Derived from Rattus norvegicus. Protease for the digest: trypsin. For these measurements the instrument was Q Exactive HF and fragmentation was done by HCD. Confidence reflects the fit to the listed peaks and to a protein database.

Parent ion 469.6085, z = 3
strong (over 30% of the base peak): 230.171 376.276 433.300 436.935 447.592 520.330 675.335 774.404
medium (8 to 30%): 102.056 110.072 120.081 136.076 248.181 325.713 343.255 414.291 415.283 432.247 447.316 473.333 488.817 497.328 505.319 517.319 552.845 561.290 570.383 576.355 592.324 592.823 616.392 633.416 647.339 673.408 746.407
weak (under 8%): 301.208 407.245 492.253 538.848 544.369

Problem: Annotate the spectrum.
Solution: 376.276 (y1 +K[TMT6plex]); 433.300 (y2 +G); 520.330 (y3 +S); 633.416 (y4 +L); 301.208 (b1 +[TMT6plex]-A); 432.247 (b2 +M); 561.290 (b3 +E); 675.335 (b4 +N); 774.404 (b5 +V); 616.392 (y4-NH3); 647.339 (a4); 746.407 (a5); 102.056 (Imm-E); 230.171 (cleaved tag)

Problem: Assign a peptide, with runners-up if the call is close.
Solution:
#1 [TMT6plex]-AMENVLSGK[TMT6plex] (prob. 0.99)

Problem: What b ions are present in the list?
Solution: b1, b2, b3, b4 and b5.

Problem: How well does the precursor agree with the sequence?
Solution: Against the calculated m/z of 469.6074, the error is +2.3 ppm.